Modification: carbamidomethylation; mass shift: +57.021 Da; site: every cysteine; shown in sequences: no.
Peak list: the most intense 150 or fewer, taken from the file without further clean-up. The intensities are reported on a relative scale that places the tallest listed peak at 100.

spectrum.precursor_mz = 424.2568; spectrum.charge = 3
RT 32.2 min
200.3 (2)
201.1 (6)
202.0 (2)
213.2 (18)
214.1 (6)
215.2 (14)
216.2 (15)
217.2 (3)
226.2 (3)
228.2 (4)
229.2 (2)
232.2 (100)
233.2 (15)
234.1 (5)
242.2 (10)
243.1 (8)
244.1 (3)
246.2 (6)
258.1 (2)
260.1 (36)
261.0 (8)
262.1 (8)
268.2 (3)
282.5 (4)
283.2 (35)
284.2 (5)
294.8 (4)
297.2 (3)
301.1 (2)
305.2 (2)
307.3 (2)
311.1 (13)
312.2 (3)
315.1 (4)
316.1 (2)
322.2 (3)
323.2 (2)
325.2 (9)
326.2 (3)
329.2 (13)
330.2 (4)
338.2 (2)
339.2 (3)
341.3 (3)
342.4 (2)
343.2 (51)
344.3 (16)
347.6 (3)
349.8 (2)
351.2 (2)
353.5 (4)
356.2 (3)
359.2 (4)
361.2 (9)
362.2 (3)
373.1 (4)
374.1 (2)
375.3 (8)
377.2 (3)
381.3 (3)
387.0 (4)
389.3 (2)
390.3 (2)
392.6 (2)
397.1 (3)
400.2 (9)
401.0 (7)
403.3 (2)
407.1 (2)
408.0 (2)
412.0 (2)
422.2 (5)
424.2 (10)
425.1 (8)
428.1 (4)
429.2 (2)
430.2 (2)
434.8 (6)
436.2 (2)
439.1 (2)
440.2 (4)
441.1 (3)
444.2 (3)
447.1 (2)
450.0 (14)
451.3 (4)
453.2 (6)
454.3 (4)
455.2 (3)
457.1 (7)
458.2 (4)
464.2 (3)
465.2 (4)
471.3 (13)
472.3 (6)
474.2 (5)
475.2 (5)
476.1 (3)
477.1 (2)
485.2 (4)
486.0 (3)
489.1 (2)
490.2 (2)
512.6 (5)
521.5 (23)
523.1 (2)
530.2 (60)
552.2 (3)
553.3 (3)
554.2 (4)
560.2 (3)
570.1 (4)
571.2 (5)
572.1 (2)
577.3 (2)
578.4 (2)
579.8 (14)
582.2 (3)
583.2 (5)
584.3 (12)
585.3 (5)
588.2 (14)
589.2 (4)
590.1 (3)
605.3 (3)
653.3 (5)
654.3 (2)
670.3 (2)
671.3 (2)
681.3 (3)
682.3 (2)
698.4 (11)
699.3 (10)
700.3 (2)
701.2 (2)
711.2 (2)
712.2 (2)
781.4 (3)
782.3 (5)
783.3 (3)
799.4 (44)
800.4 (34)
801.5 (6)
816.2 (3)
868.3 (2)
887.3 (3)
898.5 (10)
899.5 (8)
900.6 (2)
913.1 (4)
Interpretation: LVCVTNLKPVK (prob. 0.99)
Modifications: only the fixed ones; Calculated mass: 1269.7479 Da; Precursor error: +0.5 ppm; Matched intensity: 26%; Bonds covered: 9 of 10; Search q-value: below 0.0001; Taxon: Bacillus subtilis; Residues the ladder does not order: V10-K11
Labelled peaks:
- 213.2: b2
- 246.2: y2
- 325.2: y3-H2O
- 343.2: y3
- 400.2: y7++
- 450.0: y8++
- 471.3: y4
- 530.2: y9++
- 579.8: y10++
- 584.3: y5
- 585.3: y5 isotope
- 698.4: y6
- 799.4: y7
- 898.5: y8

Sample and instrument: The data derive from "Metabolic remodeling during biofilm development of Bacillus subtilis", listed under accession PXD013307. Sample organism: Bacillus subtilis subsp. subtilis NCIB 3610 = ATCC 6051 = DSM 10. The protease used was trypsin. Acquired with HCD fragmentation. The fragment scans are low resolution (about ±0.5 m/z).